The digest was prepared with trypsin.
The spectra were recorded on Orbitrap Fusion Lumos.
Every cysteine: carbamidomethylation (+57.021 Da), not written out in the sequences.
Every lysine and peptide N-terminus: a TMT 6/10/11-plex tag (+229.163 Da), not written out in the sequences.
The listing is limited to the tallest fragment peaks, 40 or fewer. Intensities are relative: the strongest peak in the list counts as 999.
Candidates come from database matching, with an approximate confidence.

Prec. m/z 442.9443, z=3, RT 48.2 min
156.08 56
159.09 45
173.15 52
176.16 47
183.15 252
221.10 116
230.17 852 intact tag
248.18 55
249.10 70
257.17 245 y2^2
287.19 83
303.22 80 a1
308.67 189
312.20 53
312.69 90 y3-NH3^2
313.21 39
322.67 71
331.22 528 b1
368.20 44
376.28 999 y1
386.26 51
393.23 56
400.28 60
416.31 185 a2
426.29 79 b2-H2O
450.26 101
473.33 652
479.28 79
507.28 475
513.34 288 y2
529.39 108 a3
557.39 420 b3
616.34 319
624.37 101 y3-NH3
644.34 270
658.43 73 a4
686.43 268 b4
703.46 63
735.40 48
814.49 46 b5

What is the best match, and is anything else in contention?
TLIEQHK, 0.98

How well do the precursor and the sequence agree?
By calculation the m/z is 442.9430, which means an error of +2.9 ppm.

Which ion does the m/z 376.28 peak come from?
m/z 376.28 is due to y1, that is, the last residue (K), charge 1+.

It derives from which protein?
Dystonin (Dst, Q91ZU6), residues 6782 to 6788.